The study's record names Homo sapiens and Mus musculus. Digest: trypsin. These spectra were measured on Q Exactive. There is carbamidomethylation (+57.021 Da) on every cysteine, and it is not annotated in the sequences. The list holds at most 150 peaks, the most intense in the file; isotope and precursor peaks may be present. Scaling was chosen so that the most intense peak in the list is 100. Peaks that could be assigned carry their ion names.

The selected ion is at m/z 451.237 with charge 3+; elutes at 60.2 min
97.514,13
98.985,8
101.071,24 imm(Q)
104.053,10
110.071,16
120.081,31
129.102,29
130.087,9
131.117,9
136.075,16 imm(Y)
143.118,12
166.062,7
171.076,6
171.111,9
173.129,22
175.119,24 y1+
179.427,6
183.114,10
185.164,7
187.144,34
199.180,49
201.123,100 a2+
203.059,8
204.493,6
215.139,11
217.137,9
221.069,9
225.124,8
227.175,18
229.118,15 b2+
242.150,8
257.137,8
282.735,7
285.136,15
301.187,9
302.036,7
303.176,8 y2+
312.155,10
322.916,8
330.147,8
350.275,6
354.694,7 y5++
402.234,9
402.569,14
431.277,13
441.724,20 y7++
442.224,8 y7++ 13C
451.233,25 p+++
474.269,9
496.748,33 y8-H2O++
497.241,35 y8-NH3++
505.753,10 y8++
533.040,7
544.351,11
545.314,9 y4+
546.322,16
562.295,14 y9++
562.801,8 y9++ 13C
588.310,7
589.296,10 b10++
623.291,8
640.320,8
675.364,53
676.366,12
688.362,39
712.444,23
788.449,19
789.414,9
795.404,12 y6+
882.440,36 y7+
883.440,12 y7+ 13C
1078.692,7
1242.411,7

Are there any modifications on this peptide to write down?
No, there is none to report.

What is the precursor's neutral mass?
1350.689 Da, which is the difference m/z − 1.00728 multiplied by 3.

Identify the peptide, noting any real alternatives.
1. DLLQSSYNKQR | firm, 99%

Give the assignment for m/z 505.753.
The identity of the m/z 505.753 peak is y8++: the last 8 residues (QSSYNKQR), charge 2+.